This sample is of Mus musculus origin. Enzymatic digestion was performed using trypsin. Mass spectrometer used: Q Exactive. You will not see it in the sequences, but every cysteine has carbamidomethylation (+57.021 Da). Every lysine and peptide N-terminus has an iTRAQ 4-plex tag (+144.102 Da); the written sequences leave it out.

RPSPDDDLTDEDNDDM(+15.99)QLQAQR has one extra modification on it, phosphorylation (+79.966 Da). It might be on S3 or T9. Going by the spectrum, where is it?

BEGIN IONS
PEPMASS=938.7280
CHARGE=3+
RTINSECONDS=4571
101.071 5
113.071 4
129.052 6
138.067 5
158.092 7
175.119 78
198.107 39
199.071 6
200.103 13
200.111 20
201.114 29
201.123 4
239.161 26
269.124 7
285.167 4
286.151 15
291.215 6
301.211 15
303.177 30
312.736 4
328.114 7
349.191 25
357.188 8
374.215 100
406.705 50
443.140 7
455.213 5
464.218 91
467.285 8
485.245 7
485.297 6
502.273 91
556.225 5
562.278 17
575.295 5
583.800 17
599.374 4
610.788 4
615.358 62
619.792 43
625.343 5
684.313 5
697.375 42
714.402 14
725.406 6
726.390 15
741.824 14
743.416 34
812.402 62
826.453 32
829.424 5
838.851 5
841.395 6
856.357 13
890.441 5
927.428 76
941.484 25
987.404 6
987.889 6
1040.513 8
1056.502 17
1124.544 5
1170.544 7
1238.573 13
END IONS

Localized to T9: RPSPDDDLT(+79.97)DEDNDDM(+15.99)QLQAQR. The site that agrees with b7++ at 464.218, b6+ at 812.402 and b7+ at 927.428 is T9 and not S3.

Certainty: 99%
Annotated peaks:
175.119 → y1+
303.177 → y2+
374.215 → y3+
502.273 → y4+
615.358 → y5+
743.416 → y6+
301.211 → b1+
485.297 → b3+
697.375 → b5+
349.191 → b5++
812.402 → b6+
406.705 → b6++
927.428 → b7+
464.218 → b7++
1040.513 → b8+
158.092 → y1-NH3+
285.167 → y2-H2O+
286.151 → y2-NH3+
357.188 → y3-NH3+
485.245 → y4-NH3+
726.390 → y6-NH3+
826.453 → y7-CH4SO+
941.484 → y8-CH4SO+
1056.502 → y9-CH4SO+
1170.544 → y10-CH4SO+
838.851 → y14-H3PO4++
467.285 → b3-H2O+
455.213 → b7-H2O++
562.278 → b9-H3PO4++
1238.573 → b10-H3PO4+
619.792 → b10-H3PO4++
684.313 → b11-H3PO4++
741.824 → b12-H3PO4++
856.357 → b14-H3PO4++
200.103 → internal QA
328.114 → internal PDD
443.140 → internal PDDD
556.225 → internal PDDDL
101.071 → Imm-Q